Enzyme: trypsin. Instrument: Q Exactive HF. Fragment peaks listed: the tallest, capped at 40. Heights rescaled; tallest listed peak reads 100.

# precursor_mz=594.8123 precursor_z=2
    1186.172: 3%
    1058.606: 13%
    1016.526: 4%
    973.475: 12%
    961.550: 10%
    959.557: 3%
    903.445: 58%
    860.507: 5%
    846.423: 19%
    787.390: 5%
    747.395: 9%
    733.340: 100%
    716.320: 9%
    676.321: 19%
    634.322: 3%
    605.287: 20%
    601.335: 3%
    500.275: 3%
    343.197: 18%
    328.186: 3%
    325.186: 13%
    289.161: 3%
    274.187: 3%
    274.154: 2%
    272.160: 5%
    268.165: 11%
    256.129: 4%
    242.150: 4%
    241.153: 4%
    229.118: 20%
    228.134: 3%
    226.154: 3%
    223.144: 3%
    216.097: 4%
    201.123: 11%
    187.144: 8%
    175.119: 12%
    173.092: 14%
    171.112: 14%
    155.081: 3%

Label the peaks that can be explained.
155.081  b2-18
171.112  int(LG)
173.092  b2
175.119  y1
228.134  int(GIG)
242.150  int(IGA)
268.165  b3-18
272.160  int(TLG)
289.161  y2
325.186  b4-18
343.197  b4
605.287  y5
676.321  y6
716.320  y7-17
733.340  y7
846.423  y8
903.445  y9
1016.526  y10

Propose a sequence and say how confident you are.
ATLGIGAGQMNR
Posterior probability: 99%

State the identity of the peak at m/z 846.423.
The ion y8 gives the peak at m/z 846.423; it corresponds to the last 8 residues (IGAGQMNR), charge 1+.

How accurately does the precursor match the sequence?
That is an error of +1.6 ppm, since the calculated m/z is 594.8113.

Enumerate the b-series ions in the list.
b2 and b4.